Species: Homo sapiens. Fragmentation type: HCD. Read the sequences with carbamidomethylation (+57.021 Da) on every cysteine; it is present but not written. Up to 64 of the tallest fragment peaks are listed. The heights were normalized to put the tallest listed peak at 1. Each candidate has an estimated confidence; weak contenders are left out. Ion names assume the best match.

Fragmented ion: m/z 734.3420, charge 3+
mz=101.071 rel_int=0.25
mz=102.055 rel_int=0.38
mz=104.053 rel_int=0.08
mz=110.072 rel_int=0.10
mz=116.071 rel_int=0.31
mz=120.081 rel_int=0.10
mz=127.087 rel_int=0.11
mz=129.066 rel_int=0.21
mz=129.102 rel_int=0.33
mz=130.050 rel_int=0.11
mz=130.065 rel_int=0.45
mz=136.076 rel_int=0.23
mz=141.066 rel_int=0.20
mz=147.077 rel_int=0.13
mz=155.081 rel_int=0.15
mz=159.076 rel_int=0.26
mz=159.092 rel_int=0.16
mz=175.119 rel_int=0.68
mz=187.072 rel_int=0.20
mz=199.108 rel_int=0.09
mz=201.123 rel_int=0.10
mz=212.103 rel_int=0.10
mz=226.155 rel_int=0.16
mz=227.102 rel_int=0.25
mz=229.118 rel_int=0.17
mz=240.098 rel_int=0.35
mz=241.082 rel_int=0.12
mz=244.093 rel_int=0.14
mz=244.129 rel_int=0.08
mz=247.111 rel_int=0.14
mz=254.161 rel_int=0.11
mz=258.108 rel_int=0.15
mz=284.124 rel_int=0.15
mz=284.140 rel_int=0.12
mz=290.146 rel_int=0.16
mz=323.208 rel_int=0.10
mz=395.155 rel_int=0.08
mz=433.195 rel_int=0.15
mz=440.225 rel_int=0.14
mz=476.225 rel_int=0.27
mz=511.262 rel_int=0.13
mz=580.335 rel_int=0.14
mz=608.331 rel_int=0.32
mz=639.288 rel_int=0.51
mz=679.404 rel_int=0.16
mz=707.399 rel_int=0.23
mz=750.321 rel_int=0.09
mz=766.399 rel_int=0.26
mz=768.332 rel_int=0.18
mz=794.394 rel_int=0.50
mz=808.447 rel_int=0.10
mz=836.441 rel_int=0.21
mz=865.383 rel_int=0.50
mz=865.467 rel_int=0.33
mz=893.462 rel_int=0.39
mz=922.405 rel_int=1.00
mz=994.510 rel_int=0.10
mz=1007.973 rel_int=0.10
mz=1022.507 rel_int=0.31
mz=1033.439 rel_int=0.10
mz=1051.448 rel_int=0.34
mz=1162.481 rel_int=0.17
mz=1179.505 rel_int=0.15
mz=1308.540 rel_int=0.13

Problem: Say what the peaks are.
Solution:
101.071  immonium Q
102.055  immonium E
127.087  internal GP-CO
136.076  immonium Y
155.081  internal GP
159.076  a2
159.092  immonium W
175.119  y1
187.072  b2
199.108  internal EP-CO
201.123  internal VE-CO
212.103  b4-NH3 2+
227.102  internal EP
229.118  internal VE
240.098  internal EQ-H2O
254.161  internal PR
258.108  internal EQ
284.124  b3
284.140  internal PW
290.146  y2
433.195  y6 2+
440.225  b4
476.225  y3
511.262  b5
608.331  internal PRAPW
639.288  y4
707.399  internal PRAPWV
750.321  y5-H2O
766.399  a7
768.332  y5
794.394  b7
865.383  y6
865.467  a8
893.462  b8
922.405  y7
994.510  a9
1007.973  y16 2+
1022.507  b9
1033.439  y8-H2O
1051.448  y8
1162.481  y9-NH3
1179.505  y9
1308.540  y10

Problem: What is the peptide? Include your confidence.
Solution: GEPRAPWVEQEGPEYWDR (0.99)

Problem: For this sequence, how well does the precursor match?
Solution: Computed m/z 734.3397, giving +3.1 ppm error.

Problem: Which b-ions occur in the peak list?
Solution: b2, b3, b4, b5, b7, b8 and b9.